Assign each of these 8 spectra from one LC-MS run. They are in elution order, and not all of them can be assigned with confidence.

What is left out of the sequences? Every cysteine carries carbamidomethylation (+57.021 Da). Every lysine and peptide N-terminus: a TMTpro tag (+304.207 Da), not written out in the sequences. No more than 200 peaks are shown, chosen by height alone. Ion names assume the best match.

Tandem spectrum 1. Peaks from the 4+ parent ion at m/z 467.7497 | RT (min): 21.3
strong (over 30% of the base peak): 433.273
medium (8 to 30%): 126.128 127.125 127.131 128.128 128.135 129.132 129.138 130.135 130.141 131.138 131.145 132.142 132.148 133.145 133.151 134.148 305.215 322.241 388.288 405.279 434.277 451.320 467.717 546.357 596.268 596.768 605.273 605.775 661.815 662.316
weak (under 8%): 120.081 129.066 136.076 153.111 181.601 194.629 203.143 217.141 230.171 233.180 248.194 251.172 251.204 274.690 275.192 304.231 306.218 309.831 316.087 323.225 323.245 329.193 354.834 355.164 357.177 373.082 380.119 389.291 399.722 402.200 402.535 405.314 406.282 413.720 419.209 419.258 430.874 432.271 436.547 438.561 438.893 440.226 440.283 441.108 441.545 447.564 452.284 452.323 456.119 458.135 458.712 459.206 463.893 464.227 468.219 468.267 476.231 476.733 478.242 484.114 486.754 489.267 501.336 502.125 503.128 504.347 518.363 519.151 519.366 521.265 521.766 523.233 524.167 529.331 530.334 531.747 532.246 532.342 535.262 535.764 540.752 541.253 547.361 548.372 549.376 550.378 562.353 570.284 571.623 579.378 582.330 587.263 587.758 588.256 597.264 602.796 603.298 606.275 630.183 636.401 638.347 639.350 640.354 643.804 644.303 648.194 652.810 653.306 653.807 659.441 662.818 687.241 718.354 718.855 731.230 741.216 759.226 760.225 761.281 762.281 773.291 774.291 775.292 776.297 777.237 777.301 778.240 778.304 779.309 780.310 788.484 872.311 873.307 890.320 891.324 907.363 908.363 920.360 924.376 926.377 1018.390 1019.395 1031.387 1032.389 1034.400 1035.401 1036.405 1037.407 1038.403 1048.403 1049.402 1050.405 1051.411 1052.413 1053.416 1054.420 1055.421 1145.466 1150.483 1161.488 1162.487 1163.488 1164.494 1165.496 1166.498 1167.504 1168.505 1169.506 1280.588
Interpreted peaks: no ion series assigned
Peptide call: no confident match

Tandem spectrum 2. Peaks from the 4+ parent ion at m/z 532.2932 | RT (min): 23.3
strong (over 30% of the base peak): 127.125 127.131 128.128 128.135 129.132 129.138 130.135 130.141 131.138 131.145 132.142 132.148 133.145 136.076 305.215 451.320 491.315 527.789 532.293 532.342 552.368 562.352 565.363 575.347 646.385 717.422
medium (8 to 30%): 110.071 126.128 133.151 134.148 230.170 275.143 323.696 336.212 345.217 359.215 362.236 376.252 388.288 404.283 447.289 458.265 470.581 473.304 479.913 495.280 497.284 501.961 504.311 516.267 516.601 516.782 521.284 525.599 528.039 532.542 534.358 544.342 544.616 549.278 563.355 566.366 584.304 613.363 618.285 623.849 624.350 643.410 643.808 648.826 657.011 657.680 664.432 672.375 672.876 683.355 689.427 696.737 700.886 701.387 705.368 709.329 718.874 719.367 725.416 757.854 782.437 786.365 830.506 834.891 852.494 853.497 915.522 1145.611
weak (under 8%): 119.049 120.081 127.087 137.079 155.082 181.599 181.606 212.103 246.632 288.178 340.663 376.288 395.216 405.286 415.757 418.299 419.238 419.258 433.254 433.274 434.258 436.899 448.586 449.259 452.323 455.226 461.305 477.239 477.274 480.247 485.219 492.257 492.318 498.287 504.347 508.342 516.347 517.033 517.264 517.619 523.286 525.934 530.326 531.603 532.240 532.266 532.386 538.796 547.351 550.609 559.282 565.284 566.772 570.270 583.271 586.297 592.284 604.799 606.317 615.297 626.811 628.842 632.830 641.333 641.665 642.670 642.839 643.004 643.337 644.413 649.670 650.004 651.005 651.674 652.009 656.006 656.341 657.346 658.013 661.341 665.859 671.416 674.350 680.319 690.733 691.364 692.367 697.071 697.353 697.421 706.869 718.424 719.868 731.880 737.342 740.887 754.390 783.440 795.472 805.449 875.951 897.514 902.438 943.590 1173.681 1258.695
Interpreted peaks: no ion series assigned
Peptide call: unknown

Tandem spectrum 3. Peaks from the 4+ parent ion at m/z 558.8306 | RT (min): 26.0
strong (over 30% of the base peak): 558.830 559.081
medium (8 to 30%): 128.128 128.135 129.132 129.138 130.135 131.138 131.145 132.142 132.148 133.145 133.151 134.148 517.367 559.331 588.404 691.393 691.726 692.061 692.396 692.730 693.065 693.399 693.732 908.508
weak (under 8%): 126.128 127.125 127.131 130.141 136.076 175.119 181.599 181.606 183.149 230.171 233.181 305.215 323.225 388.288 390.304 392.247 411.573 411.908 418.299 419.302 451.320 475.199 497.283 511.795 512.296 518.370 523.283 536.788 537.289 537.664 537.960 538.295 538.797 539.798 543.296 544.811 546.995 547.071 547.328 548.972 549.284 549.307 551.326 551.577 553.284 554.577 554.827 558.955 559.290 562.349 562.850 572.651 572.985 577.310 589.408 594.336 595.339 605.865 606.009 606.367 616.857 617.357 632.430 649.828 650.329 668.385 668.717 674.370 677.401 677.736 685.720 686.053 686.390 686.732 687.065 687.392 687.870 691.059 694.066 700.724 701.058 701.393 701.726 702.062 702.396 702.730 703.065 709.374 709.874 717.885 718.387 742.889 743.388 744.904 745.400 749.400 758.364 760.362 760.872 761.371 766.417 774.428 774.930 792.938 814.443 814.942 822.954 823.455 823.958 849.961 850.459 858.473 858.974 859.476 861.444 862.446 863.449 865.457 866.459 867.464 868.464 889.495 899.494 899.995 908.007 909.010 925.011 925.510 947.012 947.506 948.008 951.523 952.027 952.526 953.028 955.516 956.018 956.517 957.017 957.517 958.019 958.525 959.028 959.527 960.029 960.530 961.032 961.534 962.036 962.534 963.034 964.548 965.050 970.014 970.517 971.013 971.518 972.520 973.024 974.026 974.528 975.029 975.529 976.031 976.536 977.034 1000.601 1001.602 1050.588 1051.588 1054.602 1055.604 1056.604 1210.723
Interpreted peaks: 175.119 -> y1, 497.283 -> y4, 594.336 -> y5, 562.349 -> y7++, 1210.723 -> y8, 605.865 -> y8++, 674.370 -> y9++, 717.885 -> y10++, 774.428 -> y11++, 822.954 -> y12++, 548.972 -> y12+++, 858.473 -> y13++, 572.651 -> y13+++, 908.007 -> y14++, 418.299 -> b1, 517.367 -> b2, 588.404 -> b3, 577.310 -> y5-NH3, 709.374 -> y10-NH3++, 814.443 -> y12-NH3++, 849.961 -> y13-NH3++, 899.494 -> y14-NH3++, 390.304 -> a1, 554.577 -> parent-NH3++++, 558.830 -> parent++++, 305.215 -> tag ion, 126.128 -> reporter, 127.125 -> reporter, 127.131 -> reporter, 128.128 -> reporter, 128.135 -> reporter, 129.132 -> reporter, 129.138 -> reporter, 130.135 -> reporter, 130.141 -> reporter, 131.138 -> reporter, 131.145 -> reporter, 132.142 -> reporter, 132.148 -> reporter, 133.145 -> reporter, 133.151 -> reporter, 134.148 -> reporter, 419.302 -> b1 13C, 518.370 -> b2 13C, 549.307 -> y12+++ 13C, 554.827 -> parent-NH3++++ 13C, 559.081 -> parent++++ 13C, 559.331 -> parent++++ 13C2, 562.850 -> y7++ 13C, 572.985 -> y13+++ 13C, 589.408 -> b3 13C, 595.339 -> y5 13C, 606.367 -> y8++ 13C, 709.874 -> y10-NH3++ 13C, 718.387 -> y10++ 13C, 774.930 -> y11++ 13C, 814.942 -> y12-NH3++ 13C, 823.455 -> y12++ 13C, 823.958 -> y12++ 13C2, 850.459 -> y13-NH3++ 13C, 858.974 -> y13++ 13C, 859.476 -> y13++ 13C2, 899.995 -> y14-NH3++ 13C, 908.508 -> y14++ 13C, 909.010 -> y14++ 13C2
Peptide call: IVAPISDSPKPPPQR plus a sodium ion in place of a proton (+21.982 Da), site not determined, 0.90

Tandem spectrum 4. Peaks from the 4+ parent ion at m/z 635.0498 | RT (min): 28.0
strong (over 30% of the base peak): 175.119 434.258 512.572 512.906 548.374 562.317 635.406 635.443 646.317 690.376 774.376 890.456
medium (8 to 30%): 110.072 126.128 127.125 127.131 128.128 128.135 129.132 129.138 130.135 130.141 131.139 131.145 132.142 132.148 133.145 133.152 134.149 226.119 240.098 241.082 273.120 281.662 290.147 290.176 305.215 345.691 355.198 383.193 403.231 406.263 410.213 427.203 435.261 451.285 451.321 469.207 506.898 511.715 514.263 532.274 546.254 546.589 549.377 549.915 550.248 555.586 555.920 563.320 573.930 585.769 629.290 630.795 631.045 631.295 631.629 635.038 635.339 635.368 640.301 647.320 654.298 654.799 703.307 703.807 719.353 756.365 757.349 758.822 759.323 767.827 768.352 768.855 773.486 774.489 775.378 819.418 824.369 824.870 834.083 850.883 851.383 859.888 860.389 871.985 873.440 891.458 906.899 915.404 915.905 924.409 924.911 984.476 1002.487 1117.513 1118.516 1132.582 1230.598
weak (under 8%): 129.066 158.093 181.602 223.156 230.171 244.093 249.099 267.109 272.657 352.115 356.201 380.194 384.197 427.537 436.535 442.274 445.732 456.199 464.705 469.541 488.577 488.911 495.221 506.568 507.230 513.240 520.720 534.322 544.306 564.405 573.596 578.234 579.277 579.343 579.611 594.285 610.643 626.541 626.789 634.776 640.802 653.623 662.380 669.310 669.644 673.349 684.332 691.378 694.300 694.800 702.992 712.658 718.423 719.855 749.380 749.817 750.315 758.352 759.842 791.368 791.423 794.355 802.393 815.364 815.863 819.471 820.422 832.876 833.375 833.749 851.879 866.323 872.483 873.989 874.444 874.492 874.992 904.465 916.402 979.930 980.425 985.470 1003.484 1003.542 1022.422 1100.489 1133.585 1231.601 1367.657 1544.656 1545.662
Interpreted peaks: no ion series assigned
Peptide call: unidentified

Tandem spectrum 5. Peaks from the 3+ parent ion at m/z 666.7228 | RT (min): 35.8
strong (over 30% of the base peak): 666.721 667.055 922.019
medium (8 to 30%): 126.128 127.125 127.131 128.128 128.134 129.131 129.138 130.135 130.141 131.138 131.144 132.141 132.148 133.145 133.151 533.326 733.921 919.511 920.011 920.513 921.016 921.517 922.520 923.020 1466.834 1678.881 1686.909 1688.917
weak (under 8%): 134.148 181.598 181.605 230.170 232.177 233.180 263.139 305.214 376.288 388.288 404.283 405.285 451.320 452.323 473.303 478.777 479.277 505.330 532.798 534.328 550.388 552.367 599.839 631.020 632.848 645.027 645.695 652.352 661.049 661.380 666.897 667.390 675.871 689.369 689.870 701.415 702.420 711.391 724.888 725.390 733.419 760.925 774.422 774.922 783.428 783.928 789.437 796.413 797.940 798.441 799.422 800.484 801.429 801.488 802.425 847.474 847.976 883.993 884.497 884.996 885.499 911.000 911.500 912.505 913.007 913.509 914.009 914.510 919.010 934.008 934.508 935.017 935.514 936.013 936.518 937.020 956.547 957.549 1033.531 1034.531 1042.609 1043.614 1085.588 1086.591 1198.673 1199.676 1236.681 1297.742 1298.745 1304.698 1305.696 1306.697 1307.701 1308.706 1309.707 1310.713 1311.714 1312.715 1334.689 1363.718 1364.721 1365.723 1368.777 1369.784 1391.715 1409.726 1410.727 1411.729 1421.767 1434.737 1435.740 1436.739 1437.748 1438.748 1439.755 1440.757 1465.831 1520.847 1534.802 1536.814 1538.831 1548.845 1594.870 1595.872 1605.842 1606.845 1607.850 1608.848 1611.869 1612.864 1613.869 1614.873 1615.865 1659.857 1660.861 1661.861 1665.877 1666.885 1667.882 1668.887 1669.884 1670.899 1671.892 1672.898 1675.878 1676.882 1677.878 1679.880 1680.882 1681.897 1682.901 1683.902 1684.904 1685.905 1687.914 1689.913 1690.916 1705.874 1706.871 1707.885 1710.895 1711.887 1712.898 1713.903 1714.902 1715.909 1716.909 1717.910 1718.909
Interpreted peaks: no ion series assigned
Peptide call: unassigned

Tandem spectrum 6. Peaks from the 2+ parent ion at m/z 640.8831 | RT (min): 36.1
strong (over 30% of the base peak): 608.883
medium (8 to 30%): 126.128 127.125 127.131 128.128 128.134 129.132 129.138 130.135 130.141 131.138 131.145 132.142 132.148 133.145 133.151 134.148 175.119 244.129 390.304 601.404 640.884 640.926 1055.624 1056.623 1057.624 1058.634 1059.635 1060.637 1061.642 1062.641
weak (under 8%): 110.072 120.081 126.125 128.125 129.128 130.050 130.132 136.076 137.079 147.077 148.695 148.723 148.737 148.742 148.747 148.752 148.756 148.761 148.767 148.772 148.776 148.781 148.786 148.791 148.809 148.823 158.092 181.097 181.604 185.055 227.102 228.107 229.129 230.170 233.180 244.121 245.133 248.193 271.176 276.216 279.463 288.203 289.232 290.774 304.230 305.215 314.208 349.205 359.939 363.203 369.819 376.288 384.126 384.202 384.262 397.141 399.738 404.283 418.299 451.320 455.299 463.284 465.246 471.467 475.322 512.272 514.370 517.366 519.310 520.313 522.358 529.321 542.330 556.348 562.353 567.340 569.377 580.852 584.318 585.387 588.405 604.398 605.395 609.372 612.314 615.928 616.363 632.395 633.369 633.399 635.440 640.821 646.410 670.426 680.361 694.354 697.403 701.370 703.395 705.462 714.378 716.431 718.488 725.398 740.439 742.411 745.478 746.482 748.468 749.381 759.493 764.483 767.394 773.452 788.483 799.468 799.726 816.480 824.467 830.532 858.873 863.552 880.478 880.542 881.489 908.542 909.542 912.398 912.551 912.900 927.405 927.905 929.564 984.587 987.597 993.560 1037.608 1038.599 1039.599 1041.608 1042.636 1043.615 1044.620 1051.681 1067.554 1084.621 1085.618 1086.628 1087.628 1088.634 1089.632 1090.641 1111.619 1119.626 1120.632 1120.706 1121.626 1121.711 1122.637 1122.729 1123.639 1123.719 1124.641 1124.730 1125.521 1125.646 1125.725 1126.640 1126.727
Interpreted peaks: 175.119 -> y1, 288.203 -> y2, 514.370 -> y4, 601.404 -> y5, 716.431 -> y6, 418.299 -> b1, 680.361 -> b3, 767.394 -> b4, 880.478 -> b5, 993.560 -> b6, 158.092 -> y1-NH3, 271.176 -> y2-NH3, 384.262 -> y3-NH3, 799.468 -> y7-CH4SO, 616.363 -> b3-CH4SO, 703.395 -> b4-CH4SO, 749.381 -> b4-H2O, 816.480 -> b5-CH4SO, 929.564 -> b6-CH4SO, 1088.634 -> b7-H2O, 390.304 -> a1, 608.883 -> parent-CH4SO++, 640.884 -> parent++, 305.215 -> tag ion, 126.125 -> reporter, 126.128 -> reporter, 127.125 -> reporter, 127.131 -> reporter, 128.125 -> reporter, 128.128 -> reporter, 128.134 -> reporter, 129.128 -> reporter, 129.132 -> reporter, 129.138 -> reporter, 130.132 -> reporter, 130.135 -> reporter, 130.141 -> reporter, 131.138 -> reporter, 131.145 -> reporter, 132.142 -> reporter, 132.148 -> reporter, 133.145 -> reporter, 133.151 -> reporter, 134.148 -> reporter, 881.489 -> b5 13C, 1089.632 -> b7-H2O 13C, 1090.641 -> b7-H2O 13C2
Peptide call: IM(ox)DSLILR, 0.99

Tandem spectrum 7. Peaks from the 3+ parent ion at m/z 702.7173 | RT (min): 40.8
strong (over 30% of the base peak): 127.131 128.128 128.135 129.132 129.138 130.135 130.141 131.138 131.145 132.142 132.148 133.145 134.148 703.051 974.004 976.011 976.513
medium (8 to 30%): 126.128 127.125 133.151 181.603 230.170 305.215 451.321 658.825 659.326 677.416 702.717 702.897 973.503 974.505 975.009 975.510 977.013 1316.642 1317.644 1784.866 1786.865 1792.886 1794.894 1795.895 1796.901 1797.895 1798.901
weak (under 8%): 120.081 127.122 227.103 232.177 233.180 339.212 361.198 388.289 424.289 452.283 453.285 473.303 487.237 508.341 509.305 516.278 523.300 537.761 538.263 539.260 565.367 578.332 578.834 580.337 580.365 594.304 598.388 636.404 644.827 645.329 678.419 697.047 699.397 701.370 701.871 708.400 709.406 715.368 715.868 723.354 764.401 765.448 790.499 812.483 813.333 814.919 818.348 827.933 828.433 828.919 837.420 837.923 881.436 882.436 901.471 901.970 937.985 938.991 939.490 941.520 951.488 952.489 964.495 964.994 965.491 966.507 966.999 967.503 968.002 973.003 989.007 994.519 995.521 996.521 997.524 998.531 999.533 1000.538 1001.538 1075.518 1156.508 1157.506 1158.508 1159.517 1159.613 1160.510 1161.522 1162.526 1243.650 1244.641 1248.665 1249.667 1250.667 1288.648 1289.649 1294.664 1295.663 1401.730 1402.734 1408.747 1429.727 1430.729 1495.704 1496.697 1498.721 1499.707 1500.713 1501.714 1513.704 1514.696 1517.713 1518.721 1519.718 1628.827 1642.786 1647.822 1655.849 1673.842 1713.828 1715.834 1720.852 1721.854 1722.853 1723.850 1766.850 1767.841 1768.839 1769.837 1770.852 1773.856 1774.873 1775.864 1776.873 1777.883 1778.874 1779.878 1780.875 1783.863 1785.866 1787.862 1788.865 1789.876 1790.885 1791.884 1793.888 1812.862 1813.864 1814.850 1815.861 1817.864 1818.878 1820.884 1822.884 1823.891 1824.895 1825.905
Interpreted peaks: no ion series assigned
Peptide call: none found

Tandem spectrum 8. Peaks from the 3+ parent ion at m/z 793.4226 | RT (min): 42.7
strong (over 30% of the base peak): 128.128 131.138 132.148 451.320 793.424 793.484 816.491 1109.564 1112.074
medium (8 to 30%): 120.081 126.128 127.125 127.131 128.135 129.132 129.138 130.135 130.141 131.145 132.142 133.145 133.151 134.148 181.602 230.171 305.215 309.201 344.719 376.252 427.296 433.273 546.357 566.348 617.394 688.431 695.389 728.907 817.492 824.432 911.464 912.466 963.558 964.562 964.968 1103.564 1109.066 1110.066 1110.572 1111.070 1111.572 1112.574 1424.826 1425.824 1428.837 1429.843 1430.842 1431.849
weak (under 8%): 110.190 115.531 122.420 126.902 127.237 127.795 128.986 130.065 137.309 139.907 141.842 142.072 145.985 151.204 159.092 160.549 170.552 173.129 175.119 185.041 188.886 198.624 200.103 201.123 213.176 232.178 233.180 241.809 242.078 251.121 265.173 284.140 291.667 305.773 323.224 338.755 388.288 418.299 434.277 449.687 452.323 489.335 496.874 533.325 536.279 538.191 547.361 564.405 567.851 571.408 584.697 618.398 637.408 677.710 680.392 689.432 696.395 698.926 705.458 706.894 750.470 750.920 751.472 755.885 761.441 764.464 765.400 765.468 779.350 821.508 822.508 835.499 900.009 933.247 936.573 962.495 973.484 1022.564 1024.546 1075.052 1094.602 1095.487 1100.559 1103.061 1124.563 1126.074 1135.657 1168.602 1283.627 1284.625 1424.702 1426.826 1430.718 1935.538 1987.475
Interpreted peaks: 451.320 -> y1, 566.348 -> y2, 695.389 -> y3, 824.432 -> y4, 911.464 -> y5, 1024.546 -> y6, 1168.602 -> y8, 433.273 -> b1, 546.357 -> b2, 617.394 -> b3, 688.431 -> b4, 816.491 -> b5, 963.558 -> b6, 1094.602 -> b7, 120.081 -> F immonium, 305.215 -> tag ion, 126.128 -> reporter, 127.125 -> reporter, 127.131 -> reporter, 128.128 -> reporter, 128.135 -> reporter, 129.132 -> reporter, 129.138 -> reporter, 130.135 -> reporter, 130.141 -> reporter, 131.138 -> reporter, 131.145 -> reporter, 132.142 -> reporter, 132.148 -> reporter, 133.145 -> reporter, 133.151 -> reporter, 134.148 -> reporter, 434.277 -> b1 13C, 452.323 -> y1 13C, 547.361 -> b2 13C, 618.398 -> b3 13C, 689.432 -> b4 13C, 696.395 -> y3 13C, 817.492 -> b5 13C, 912.466 -> y5 13C, 964.562 -> b6 13C
Peptide call: QLAAQFMNGSLSEEDK picked at isotope +2, 0.85; or QLAAQFMN(deam)GSLSEEDK picked at isotope +1, 0.15
Either deamidation, or the instrument picked a heavier isotope.

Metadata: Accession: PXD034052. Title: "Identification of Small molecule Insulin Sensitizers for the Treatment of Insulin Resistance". Sample origin: Mus musculus. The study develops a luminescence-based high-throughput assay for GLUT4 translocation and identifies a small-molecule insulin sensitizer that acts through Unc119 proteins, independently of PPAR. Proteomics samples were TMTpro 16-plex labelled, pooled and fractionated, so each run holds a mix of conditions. Sample details: multiplex: pooled TMTpro-16plex channels of mixed experimental conditions. Proteins were cut into peptides with trypsin. Spectra were recorded on Orbitrap Eclipse using HCD fragmentation.